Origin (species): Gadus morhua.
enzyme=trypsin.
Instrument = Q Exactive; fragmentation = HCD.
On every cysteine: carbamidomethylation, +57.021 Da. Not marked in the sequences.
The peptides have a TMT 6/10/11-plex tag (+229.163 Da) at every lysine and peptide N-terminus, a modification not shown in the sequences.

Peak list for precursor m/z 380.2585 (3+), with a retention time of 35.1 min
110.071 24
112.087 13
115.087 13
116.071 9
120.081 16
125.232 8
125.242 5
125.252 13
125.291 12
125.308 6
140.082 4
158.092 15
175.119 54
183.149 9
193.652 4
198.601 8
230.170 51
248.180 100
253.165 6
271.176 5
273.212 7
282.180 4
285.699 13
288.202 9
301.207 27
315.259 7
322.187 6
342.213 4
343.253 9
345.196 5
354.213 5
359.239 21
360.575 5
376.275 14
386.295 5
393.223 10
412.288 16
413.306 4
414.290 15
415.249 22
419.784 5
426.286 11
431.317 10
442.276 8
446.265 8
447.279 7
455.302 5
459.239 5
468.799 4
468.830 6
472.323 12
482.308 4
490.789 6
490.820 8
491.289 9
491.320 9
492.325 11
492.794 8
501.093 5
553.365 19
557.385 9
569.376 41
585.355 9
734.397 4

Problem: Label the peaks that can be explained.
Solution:
175.119,y1+
288.202,y2+
359.239,y3+
472.323,y4+
569.376,y5+
419.784,y7++
301.207,b1+
414.290,b2+
285.699,b3++
426.286,b6++
158.092,y1-NH3+
271.176,y2-NH3+
342.213,y3-NH3+
553.365,b3-NH3+
273.212,a1+
386.295,a2+
282.180,internal-PIA
112.087,R-NH3 immonium
230.170,tag ion

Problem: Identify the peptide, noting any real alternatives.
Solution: AIRPIALR [very strong]

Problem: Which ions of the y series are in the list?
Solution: y1, y2, y3, y4, y5 and y7.

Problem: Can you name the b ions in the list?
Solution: b1, b2, b3 and b6.